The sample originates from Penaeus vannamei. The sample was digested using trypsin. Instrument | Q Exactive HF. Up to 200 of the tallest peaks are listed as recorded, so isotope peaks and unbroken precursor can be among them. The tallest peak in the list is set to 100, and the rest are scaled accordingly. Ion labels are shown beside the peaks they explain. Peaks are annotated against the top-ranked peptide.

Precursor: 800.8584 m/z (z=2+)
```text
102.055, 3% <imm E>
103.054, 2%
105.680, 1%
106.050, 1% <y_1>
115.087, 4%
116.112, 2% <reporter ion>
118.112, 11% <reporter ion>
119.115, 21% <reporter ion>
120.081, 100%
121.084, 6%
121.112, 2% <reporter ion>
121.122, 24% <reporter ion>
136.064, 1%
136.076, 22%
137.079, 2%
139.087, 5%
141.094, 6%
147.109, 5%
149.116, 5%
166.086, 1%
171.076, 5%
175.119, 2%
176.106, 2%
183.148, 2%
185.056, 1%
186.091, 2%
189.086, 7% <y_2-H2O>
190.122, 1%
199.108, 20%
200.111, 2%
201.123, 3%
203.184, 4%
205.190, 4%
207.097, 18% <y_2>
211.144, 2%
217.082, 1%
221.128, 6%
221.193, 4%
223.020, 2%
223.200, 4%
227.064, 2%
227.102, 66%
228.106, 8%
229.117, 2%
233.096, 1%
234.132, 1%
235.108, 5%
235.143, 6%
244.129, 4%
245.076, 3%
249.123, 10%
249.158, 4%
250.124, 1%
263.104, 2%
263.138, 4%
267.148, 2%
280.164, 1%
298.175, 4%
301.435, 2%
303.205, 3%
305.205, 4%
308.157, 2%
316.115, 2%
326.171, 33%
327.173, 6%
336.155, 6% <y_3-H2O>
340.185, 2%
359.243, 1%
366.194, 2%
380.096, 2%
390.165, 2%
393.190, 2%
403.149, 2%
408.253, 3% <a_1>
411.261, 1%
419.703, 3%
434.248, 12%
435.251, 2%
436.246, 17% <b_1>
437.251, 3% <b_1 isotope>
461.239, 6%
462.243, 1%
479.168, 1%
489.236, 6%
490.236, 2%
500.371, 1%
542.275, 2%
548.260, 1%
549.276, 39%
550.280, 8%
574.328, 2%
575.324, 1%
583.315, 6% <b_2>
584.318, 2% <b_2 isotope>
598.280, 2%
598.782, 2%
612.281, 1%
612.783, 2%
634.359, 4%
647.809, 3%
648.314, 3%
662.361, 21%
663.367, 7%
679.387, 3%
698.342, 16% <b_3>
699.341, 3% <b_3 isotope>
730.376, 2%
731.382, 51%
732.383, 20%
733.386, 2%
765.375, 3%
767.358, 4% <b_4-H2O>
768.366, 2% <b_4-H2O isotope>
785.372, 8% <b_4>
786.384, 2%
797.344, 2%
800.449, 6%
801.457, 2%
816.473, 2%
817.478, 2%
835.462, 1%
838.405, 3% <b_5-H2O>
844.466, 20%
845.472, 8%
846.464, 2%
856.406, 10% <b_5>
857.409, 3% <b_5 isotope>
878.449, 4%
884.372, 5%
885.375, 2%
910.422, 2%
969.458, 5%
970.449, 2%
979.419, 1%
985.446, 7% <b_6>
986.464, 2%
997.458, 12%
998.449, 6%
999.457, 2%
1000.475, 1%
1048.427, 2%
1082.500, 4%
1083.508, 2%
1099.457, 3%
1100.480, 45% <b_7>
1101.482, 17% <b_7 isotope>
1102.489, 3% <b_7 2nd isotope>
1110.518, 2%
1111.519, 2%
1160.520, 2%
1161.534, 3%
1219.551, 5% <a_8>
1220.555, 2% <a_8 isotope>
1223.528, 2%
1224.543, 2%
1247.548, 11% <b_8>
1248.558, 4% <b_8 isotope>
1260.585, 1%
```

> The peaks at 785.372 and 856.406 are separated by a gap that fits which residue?
The observed gap, 71.034, agrees with the residue mass of alanine (A), 71.037.

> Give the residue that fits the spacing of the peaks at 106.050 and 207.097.
A residue mass of 101.048, that of threonine (T), matches the observed gap of 101.047.

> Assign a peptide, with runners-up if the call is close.
(+304.21)-MFDSAEDFFTS (high, 99%)